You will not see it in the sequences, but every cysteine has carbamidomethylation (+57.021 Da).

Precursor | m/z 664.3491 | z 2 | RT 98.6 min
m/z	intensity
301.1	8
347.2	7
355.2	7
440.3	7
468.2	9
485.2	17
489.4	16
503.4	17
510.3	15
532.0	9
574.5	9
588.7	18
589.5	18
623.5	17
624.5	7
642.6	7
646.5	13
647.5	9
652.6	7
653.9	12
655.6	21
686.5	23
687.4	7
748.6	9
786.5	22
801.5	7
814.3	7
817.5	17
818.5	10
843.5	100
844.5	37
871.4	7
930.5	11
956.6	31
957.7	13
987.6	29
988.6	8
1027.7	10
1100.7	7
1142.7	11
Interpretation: ANDALGYIYSIK 0.99
Modifications: none | Formula: C61H94N14O19 | Precursor error: +1.3 ppm | Observed mass: 1326.684 Da
Assignments:
301.1	8	b3
347.2	7	y3
355.2	7	b4-NH3
440.3	7	unknown
468.2	9	b5-NH3
485.2	17	b5
489.4	16	unknown
503.4	17	unknown
510.3	15	y4
532.0	9	unknown
574.5	9	unknown
588.7	18	unknown
589.5	18	unknown
623.5	17	y5
624.5	7	y5 13C
642.6	7	unknown
646.5	13	unknown
647.5	9	unknown
652.6	7	unknown
653.9	12	unknown
655.6	21	p-H2O(2+)
686.5	23	unknown
687.4	7	unknown
748.6	9	unknown
786.5	22	y6
801.5	7	b8-NH3
814.3	7	unknown
817.5	17	unknown
818.5	10	unknown
843.5	100	y7
844.5	37	y7 13C
871.4	7	unknown
930.5	11	unknown
956.6	31	y8
957.7	13	y8 13C
987.6	29	unknown
988.6	8	unknown
1027.7	10	y9
1100.7	7	unknown
1142.7	11	y10

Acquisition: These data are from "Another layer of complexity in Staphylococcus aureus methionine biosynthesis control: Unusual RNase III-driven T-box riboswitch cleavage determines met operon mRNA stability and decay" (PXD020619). Sample source (organism): Staphylococcus aureus subsp. aureus str. Newman. Cleavage enzyme: trypsin. Fragmentation = CID. MS2 resolution: low (0.5 m/z tolerance).